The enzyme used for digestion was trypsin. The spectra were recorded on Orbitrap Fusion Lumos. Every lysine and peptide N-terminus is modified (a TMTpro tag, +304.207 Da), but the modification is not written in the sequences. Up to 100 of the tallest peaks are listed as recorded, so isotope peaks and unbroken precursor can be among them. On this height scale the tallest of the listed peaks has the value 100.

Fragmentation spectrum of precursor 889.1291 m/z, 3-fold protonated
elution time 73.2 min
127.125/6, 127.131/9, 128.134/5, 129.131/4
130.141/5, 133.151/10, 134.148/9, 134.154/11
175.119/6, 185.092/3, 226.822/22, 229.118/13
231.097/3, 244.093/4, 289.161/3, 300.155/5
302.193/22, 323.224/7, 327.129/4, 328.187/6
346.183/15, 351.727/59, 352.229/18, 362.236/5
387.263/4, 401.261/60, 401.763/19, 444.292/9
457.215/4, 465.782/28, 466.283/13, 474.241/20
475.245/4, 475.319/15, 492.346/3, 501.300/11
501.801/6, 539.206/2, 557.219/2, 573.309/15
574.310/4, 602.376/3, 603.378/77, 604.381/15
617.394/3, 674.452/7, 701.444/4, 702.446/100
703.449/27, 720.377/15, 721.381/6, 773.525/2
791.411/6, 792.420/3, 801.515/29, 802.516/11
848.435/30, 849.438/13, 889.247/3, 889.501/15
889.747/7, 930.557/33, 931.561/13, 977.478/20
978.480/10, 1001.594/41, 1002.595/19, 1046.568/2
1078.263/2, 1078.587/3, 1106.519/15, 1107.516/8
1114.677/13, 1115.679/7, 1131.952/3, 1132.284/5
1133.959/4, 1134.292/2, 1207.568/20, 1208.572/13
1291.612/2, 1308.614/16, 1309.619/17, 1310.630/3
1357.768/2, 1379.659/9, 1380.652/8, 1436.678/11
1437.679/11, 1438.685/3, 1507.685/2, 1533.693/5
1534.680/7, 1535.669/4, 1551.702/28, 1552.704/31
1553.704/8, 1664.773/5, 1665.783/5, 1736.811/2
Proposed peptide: GIQVVEAIN[+0.9840]GATTEEGAFVQGNR
Estimated probability: 99%
Monoisotopic mass: 2664.3680 Da
Matched intensity: 71%
Backbone bonds with an ion: 22 of 22
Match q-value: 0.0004
Precursor neutral mass: 2664.365 Da
Fragment assignments:
127.125: tag reporter
127.131: tag reporter
128.134: tag reporter
129.131: tag reporter
130.141: tag reporter
133.151: tag reporter
134.148: tag reporter
134.154: tag reporter
175.119: y1
229.118: internal VE
231.097: internal TE
244.093: internal N[+0.9840]GA
289.161: y2
300.155: internal VEA
328.187: internal VVE
346.183: y3
362.236: b1
457.215: y4-17
474.241: y4
475.245: y4 iso1
475.319: b2
573.309: y5
574.310: y5 iso1
603.378: b3
604.381: b3 iso1
674.452: a4
702.446: b4
703.449: b4 iso1
720.377: y6
721.381: y6 iso1
791.411: y7
792.420: y7 iso1
801.515: b5
802.516: b5 iso1
848.435: y8
849.438: y8 iso1
930.557: b6
931.561: b6 iso1
977.478: y9
978.480: y9 iso1
1001.594: b7
1002.595: b7 iso1
1106.519: y10
1107.516: y10 iso1
1114.677: b8
1115.679: b8 iso1
1207.568: y11
1208.572: y11 iso1
1308.614: y12
1309.619: y12 iso1
1310.630: y12 iso2
1357.768: b11
1379.659: y13
1380.652: y13 iso1
1436.678: y14
1437.679: y14 iso1
1438.685: y14 iso2
1533.693: y15-18
1534.680: y15-17
1551.702: y15
1552.704: y15 iso1
1553.704: y15 iso2
1664.773: y16
1665.783: y16 iso1